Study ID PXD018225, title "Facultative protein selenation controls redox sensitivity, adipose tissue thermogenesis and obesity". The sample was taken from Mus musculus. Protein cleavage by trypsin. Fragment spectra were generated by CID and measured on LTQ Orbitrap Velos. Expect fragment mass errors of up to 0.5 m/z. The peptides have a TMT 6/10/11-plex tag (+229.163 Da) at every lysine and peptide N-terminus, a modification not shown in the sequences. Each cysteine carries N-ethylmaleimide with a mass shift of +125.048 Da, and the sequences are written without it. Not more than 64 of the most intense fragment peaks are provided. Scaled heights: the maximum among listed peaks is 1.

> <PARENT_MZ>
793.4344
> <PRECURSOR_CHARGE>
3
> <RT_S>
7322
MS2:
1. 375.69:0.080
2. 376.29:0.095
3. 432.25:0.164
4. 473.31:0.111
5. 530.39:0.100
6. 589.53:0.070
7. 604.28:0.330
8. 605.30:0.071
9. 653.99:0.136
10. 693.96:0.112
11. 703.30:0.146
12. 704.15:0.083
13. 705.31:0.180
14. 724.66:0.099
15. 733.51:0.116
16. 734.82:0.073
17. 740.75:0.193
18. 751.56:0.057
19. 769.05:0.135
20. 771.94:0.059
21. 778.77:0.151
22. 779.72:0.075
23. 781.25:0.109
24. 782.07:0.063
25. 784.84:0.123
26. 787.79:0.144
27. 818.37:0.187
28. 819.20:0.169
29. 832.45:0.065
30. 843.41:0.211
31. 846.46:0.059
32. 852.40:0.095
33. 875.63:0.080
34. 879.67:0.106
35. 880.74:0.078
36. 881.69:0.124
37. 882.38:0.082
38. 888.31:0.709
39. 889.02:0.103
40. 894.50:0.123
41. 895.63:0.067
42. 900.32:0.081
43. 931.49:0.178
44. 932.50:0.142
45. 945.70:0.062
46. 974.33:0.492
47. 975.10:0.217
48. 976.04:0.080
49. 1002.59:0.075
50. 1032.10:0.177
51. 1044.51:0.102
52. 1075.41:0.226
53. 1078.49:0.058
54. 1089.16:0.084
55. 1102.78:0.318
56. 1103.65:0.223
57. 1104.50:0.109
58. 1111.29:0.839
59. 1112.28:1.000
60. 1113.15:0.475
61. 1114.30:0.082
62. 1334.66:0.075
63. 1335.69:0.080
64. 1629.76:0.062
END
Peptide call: SDGDTILLNCLEAFKR 0.99
Mods: only the fixed ones
Formula: C99[13C]8H174N24[15N]2O32S
Calculated monoisotopic mass: 2377.2717 Da
Protein match: Zinc finger FYVE domain-containing protein 26 (Zfyve26, Q5DU37)
Position in protein: 2428-2443
Observed mass: 2377.281 Da
Order taken from the database: S1-D2, N9-C10, L11-E12, A13-K15
Interpreted peaks:
* 375.69 = y4 2+
* 1334.66 = y8
* 724.66 = y9 2+
* 781.25 = y10 2+
* 888.31 = y12 2+
* 945.70 = y13 2+
* 974.33 = y14 2+
* 432.25 = b2
* 604.28 = b4
* 705.31 = b5
* 818.37 = b6
* 931.49 = b7
* 1044.51 = b8
* 693.96 = b10 2+
* 1102.78 = b15 2+
* 733.51 = y4-NH3
* 771.94 = y10-H2O 2+
* 879.67 = y5 or y12-NH3 2+
* 787.79 = p-H2O 3+
* 605.30 = b4 13C